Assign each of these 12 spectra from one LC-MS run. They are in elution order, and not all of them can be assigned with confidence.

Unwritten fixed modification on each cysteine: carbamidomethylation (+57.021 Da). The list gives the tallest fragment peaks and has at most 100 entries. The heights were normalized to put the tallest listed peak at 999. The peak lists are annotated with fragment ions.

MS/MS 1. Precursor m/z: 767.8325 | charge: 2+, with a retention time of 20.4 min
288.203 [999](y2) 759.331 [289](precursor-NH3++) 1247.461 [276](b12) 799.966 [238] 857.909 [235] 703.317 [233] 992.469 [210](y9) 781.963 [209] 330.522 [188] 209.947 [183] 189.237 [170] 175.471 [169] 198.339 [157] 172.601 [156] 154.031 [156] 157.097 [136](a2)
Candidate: SPDNEDSGDSKDIR (60%) or something unlisted (40%)

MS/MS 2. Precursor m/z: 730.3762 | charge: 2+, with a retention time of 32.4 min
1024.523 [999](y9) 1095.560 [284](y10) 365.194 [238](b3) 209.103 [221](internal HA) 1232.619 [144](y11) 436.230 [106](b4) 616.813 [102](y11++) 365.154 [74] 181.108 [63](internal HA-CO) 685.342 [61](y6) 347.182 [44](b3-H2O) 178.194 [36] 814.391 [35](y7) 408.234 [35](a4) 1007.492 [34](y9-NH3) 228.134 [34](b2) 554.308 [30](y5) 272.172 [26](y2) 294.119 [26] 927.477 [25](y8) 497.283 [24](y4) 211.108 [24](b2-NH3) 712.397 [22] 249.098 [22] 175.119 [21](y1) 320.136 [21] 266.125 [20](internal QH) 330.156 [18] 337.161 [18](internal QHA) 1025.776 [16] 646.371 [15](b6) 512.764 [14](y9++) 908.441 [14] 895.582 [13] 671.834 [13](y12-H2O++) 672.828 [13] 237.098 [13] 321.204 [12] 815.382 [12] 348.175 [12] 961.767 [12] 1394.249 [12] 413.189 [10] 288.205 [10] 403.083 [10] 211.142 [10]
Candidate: VQHAPLEMGPQPR (99%)
Cleavages seen: 10 of 12
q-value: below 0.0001

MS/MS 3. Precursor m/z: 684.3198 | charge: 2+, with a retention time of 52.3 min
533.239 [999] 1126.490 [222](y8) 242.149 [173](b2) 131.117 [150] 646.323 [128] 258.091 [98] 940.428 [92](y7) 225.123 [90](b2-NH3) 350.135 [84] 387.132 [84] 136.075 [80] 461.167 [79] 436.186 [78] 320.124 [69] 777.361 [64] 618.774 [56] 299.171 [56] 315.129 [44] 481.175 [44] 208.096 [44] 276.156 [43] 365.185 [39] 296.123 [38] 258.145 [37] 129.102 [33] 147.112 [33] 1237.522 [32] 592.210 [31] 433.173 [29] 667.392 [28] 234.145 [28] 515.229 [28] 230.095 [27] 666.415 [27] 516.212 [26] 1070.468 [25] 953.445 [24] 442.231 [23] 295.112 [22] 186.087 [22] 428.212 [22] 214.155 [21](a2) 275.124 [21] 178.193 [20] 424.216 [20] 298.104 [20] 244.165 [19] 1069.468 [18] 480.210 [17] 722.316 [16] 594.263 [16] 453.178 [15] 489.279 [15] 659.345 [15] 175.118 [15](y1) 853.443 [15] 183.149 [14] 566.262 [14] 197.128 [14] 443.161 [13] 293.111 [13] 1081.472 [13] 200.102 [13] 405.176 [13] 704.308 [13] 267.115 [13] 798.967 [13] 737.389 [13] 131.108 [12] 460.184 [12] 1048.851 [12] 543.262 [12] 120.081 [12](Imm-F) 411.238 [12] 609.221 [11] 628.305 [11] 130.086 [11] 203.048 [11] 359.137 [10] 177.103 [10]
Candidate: QLWVAFQCCR (80%) or LQWVAFQCCR (5%)
These differ by one swap of neighbours.

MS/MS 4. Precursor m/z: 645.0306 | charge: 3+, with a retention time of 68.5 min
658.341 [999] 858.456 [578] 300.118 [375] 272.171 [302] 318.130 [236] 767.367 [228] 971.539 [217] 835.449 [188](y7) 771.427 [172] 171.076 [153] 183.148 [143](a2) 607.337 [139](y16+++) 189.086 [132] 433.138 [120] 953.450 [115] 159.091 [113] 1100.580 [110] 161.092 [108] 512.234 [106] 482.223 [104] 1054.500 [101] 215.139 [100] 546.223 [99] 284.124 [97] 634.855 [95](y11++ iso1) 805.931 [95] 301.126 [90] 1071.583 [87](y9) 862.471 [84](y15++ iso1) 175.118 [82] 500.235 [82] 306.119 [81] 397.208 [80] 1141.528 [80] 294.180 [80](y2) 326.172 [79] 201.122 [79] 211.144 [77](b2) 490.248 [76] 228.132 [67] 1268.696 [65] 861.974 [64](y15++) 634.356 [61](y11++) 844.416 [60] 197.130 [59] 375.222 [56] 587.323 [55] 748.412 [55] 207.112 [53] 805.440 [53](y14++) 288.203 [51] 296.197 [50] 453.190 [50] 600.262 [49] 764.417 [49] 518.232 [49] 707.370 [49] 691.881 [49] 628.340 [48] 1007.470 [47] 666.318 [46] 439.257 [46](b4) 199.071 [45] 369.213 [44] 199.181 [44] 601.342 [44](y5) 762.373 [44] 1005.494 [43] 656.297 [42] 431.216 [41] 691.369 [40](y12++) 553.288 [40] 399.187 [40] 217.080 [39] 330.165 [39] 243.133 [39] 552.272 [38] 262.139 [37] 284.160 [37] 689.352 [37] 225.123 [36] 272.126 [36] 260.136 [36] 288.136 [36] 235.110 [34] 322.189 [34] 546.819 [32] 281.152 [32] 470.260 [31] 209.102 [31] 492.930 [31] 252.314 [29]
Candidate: LPLDINPVVHPHGHIFK (90%)
Cleavages seen: 10 of 16
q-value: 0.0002
Apparently also in the isolation window: TSEISIPADLDK (2+, m/z 644.83): b2 189.086, y2 262.139, b3 318.130, y3 375.222, b4 431.216, y4 490.248, y6 658.341, y7 771.427, y8 858.456, y9 971.539, y10 1100.580

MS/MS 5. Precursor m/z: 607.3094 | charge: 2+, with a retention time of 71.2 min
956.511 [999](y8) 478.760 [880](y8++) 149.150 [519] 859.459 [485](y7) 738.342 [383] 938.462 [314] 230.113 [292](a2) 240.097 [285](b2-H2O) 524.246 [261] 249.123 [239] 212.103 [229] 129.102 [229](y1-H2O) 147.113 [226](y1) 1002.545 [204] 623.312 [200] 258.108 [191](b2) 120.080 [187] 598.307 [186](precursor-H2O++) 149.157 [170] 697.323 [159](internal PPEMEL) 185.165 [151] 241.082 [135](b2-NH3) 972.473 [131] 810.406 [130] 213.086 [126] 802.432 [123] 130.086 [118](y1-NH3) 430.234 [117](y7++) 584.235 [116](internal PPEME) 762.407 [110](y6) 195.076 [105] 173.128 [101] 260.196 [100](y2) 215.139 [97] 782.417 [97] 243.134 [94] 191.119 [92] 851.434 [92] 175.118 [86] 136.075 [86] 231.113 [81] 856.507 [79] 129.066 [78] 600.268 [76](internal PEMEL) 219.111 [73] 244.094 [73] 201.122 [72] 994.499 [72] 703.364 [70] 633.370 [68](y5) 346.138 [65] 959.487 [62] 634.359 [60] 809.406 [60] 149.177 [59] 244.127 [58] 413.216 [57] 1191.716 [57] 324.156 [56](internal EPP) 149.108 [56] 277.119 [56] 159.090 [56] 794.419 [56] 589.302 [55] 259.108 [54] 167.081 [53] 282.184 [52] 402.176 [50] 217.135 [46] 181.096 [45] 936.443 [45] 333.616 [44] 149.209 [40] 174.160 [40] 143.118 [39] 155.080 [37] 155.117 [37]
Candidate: QEPPEMELLK (99%)
Cleavages seen: 6 of 9
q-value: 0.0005

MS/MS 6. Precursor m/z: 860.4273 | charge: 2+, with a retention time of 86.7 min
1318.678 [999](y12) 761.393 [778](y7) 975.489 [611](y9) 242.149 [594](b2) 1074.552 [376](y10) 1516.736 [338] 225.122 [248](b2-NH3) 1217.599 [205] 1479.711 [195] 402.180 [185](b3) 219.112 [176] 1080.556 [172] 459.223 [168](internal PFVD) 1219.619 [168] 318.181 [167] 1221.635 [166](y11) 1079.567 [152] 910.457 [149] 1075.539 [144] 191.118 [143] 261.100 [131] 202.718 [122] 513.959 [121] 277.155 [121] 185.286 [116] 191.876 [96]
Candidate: LQCPFVDVPAGTYPR (90%)
Cleavages seen: 6 of 14
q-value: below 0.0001

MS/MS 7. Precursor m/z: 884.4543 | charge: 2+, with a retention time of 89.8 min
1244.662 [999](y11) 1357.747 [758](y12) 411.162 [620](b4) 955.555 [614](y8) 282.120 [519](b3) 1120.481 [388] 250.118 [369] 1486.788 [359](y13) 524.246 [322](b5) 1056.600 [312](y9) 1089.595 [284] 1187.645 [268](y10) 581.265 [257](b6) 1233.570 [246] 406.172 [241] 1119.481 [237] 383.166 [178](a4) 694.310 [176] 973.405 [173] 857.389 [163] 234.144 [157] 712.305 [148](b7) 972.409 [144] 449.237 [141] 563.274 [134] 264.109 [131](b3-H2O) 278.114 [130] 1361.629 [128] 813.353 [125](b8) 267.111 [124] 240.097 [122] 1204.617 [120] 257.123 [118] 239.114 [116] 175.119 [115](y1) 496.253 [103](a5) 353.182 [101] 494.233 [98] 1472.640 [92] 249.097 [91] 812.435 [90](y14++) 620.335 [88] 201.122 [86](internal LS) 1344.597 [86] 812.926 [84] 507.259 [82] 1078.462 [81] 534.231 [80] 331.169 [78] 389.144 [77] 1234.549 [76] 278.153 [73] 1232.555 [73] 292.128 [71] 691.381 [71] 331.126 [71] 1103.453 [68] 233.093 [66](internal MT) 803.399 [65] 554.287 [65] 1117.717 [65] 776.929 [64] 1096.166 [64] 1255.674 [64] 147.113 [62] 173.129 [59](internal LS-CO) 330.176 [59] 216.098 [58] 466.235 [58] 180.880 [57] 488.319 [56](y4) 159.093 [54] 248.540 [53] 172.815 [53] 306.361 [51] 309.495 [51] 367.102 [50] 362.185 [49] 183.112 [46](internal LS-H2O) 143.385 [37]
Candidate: SGHELGMTPLQELSLR (99%)
Cleavages seen: 9 of 15
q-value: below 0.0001
Apparently also in the isolation window: NYQQLFDYMNSQSK (2+, m/z 883.39): y1 147.113, y2 234.144, b2 278.114, b3 406.172, y4 449.237, b4 534.231, y5 563.274, y8 972.409, y9 1119.481, y10 1232.555

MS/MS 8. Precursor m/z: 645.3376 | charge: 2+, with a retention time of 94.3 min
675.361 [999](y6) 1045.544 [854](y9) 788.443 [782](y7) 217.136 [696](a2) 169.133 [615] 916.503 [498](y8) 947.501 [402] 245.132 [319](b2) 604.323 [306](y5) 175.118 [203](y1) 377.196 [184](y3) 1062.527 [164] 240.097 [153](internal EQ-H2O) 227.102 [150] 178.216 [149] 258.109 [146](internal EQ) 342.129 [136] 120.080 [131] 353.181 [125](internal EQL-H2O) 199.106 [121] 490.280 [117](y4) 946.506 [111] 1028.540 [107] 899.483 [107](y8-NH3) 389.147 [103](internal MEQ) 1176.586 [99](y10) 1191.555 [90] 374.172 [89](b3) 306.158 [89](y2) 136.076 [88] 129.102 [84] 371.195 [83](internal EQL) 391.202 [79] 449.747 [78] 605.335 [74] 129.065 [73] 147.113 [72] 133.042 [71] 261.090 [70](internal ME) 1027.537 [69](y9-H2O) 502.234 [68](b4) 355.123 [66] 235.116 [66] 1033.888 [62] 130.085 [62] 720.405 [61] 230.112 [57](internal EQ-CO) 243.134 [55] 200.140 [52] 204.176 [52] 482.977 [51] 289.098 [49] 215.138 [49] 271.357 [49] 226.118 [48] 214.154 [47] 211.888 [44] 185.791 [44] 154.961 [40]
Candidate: LMEQLANLAMR (90%) or LMEQLANIAMR (5%)
Leucine and isoleucine cannot be told apart here.
Cleavages seen: 10 of 10

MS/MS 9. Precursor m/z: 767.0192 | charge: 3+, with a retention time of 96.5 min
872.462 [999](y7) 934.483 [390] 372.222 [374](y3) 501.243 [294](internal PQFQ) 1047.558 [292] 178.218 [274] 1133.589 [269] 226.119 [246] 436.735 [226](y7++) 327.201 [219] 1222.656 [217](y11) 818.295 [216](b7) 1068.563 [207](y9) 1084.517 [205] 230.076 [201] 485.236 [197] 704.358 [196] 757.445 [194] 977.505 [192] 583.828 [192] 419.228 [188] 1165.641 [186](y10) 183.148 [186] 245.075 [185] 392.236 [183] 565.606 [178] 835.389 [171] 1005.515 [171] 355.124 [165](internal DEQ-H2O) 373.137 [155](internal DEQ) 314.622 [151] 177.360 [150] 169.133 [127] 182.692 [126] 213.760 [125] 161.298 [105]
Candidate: (ac)-MDEQSQGMQGPPVPQFQPQK (90%)
Cleavages seen: 6 of 19
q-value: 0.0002

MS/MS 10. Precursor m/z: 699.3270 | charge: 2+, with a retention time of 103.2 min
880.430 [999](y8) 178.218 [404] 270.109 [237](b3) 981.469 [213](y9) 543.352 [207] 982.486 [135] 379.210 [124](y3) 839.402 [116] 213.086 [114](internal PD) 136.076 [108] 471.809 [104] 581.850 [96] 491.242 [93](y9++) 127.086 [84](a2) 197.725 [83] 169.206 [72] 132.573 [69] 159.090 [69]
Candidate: GPDFTPAFADFGR (90%)
Cleavages seen: 4 of 12
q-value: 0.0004

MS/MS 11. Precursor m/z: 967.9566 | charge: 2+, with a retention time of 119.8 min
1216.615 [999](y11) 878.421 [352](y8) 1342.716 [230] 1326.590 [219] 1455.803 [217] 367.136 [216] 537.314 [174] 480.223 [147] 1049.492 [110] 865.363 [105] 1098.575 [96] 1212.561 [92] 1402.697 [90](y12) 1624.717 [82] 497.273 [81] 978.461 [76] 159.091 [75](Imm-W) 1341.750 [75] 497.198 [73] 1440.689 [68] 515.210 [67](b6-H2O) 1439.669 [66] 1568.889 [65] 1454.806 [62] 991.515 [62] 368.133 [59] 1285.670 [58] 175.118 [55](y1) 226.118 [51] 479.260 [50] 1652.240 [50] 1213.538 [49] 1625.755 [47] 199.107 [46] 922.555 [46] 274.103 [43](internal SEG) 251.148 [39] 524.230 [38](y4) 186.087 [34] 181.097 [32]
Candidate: STSEGAWPQLPSGLSMMR (90%)
Cleavages seen: 5 of 17
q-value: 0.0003
Apparently also in the isolation window: DNHLLGTFDLTGIPPAPR (2+, m/z 967.51): b3 367.136, b4 480.223, y5 537.314, y14 1454.806

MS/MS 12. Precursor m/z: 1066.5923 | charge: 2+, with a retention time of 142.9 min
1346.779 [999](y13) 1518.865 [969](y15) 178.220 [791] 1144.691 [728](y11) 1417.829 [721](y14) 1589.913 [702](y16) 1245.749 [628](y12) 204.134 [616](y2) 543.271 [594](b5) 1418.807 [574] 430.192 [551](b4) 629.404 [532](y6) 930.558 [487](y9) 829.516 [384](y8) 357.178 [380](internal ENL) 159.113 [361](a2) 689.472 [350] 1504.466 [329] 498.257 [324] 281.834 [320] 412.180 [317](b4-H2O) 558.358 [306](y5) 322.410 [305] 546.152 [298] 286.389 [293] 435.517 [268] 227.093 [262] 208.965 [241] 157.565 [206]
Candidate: SVENLATATTTLTSLAQLLGK (99%)
Cleavages seen: 12 of 20
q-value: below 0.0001

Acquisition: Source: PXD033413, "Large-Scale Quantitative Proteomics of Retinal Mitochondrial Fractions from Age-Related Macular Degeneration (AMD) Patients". The sample was sourced from Homo sapiens. Protease for the digest: trypsin. Instrument used: Orbitrap Fusion Lumos.